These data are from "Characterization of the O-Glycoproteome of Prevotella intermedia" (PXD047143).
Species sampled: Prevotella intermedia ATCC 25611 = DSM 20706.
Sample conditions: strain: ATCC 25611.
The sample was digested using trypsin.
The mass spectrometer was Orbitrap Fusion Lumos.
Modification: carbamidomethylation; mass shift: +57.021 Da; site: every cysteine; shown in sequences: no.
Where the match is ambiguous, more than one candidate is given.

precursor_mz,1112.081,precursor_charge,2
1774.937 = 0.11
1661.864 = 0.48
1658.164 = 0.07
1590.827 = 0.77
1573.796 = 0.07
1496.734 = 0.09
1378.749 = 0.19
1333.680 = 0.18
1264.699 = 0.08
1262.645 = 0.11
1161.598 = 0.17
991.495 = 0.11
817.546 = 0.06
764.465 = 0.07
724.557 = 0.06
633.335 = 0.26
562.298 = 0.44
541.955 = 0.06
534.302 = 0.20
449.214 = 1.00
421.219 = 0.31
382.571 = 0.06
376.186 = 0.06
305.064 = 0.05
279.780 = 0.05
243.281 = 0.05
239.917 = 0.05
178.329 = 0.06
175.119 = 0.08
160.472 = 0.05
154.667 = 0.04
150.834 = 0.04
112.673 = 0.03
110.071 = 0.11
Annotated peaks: 175.12 (y1), 764.47 (y6), 1264.70 (y11), 1378.75 (y12), 1590.83 (y14), 1661.86 (y15), 1774.94 (y16), 449.21 (b4), 562.30 (b5), 633.34 (b6), 1573.80 (y14-NH3), 421.22 (a4), 534.30 (a5), 110.07 (H immonium)
Proposed sequence: (+26.02)-LGDHIAPDNAANLMVYLLTR
Chance of being right: 35%
Measured neutral mass: 2222.147 Da